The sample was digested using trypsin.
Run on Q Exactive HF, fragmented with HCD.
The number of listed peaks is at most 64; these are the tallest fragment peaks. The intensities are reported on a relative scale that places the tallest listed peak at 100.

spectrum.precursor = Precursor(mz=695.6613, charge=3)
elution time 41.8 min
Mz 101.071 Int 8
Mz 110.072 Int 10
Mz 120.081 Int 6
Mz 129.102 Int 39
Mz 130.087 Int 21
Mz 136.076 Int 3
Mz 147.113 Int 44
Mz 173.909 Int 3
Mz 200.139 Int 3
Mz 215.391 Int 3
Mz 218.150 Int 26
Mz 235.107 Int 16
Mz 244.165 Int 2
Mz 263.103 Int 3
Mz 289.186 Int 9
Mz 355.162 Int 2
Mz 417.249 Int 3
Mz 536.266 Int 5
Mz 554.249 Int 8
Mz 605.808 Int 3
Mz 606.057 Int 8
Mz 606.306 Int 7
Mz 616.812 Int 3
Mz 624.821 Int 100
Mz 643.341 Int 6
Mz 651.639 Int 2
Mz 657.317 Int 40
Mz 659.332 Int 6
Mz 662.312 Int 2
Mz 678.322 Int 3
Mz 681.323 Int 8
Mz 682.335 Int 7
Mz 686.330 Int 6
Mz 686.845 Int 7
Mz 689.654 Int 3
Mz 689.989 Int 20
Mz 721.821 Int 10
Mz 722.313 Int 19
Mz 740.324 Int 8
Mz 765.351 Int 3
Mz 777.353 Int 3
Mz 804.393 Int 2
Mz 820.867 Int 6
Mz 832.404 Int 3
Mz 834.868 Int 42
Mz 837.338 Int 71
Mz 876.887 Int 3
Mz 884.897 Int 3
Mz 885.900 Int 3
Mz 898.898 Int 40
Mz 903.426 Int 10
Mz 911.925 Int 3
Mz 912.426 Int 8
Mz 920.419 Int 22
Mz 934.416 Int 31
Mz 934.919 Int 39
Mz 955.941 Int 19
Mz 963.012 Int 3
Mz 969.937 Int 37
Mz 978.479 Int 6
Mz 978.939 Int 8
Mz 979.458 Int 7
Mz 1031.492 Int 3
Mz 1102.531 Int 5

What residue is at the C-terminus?
Lysine (K).

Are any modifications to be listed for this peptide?
Yes, report deamidation on N7.

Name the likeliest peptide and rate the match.
1) DFSESRN[Deamidated]NRFSTPEQAAK | good, 95%

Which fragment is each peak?
147.113: y1
218.150: y2
289.186: y3
417.249: y4
643.341: y6
624.821: y11++
682.335: y12++
657.317: y17+++
263.103: b2
722.313: b6
837.338: b7
554.249: b9++
721.821: b12++
834.868: b14++
898.898: b15++
934.416: b16++
969.937: b17++
129.102: y1-H2O
130.087: y1-NH3
200.139: y2-H2O
903.426: y16-NH3++
235.107: a2
689.654: parent-H2O+++
689.989: parent-NH3+++
355.162: int(PEQ)
101.071: imm. Q
120.081: imm. F
934.919: b16++ isotope